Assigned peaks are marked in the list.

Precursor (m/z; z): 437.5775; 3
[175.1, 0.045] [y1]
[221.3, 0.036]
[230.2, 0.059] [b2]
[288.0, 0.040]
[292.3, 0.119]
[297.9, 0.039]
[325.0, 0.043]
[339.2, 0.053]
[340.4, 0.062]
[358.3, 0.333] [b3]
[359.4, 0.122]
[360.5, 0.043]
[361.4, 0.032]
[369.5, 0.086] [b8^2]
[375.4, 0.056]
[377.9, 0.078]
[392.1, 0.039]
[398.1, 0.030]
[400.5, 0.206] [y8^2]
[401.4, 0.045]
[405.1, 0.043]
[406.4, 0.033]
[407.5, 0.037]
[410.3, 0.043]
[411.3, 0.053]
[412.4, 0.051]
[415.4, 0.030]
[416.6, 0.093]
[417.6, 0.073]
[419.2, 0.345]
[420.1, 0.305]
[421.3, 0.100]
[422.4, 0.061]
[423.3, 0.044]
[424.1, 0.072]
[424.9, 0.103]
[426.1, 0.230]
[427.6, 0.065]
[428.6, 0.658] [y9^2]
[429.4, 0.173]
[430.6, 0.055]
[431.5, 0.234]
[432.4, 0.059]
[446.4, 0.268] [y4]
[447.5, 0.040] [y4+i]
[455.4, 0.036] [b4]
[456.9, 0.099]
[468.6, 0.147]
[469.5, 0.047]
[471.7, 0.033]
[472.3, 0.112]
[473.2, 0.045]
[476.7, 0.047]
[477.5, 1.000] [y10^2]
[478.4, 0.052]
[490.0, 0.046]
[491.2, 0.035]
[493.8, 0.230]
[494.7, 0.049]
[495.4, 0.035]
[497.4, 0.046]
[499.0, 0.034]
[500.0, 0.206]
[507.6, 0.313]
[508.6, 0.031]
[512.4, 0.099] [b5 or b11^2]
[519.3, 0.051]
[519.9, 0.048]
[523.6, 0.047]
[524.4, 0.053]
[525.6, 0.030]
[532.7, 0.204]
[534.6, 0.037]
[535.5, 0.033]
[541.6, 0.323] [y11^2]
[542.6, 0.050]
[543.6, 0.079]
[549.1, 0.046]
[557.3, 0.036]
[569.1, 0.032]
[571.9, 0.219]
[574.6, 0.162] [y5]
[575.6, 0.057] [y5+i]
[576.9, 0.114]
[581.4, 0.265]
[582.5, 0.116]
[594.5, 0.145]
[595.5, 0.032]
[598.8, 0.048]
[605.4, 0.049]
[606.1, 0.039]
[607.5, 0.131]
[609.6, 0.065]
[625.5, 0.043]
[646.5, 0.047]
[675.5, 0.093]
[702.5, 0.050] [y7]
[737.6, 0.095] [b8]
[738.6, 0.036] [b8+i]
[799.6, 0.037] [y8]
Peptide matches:
- TKQPGPGAQSALR (99%)
PTMs: none
Mass error: +0.3 ppm
Share of listed intensity explained: 34%
Bonds covered: 8 of 12
Taxon: Selaginella moellendorffii
Residues whose order the peaks leave open: T1-K2, G7-A8, S10-L12

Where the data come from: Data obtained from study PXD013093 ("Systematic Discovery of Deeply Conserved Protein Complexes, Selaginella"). Sample species: Selaginella moellendorffii. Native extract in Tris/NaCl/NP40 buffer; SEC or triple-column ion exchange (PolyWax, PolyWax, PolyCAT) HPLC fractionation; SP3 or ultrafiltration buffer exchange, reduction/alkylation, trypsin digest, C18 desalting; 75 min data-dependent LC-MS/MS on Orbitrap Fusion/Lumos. Recorded for this sample: run type: fraction series; material: green tissue; extract: native protein extract, size exclusion chromatography; fraction: SEC fraction 04. The protein sample was treated with trypsin for digestion. Instrument of acquisition: Orbitrap Fusion Lumos. Fragment masses are of low resolution, good to about 0.5 m/z.